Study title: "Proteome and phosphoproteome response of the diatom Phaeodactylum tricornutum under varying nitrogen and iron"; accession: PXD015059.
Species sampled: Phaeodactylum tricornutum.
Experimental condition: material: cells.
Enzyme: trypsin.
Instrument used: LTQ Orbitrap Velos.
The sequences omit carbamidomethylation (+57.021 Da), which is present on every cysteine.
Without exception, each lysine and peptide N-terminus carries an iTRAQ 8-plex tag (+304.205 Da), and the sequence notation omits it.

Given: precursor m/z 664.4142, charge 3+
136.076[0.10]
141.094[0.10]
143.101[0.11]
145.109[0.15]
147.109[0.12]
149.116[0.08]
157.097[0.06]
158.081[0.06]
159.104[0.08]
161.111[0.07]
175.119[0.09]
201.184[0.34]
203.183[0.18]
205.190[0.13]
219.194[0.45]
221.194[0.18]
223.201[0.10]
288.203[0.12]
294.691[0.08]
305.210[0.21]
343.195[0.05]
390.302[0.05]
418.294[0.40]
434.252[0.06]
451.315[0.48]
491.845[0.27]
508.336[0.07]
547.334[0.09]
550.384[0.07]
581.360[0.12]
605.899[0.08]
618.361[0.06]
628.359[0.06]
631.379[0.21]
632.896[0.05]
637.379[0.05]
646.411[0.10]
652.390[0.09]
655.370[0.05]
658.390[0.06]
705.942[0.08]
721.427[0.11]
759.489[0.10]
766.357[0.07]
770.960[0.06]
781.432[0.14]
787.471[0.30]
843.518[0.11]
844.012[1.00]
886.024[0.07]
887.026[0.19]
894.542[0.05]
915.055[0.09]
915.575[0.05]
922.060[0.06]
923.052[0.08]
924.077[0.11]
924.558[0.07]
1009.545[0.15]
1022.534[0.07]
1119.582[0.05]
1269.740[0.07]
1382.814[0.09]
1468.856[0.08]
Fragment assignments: 451.315 (y1); 550.384 (y2); 491.845 (y3++); 605.899 (y5++); 705.942 (y7++); 787.471 (y8++); 418.294 (b1); 581.360 (b2); 652.390 (b3); 781.432 (b4); 1009.545 (b6); 721.427 (b7++); 770.960 (b8++); 390.302 (a1); 136.076 (Y immonium); 305.210 (tag ion)
Potential peptides:
* LYAEIDKVK	99%
Molecular formula: C71[13C]21H155N20[15N]3O24
Calculated mass: 1990.2231 Da
Precursor mass error: -1.2 ppm
Matched intensity: 32%
Protein match: Uncharacterized protein (PTTT1_LOCUS51693, A0A8J9SXA9)
Residues: 148-156
Organism: Phaeodactylum tricornutum
Measured neutral mass: 1990.221 Da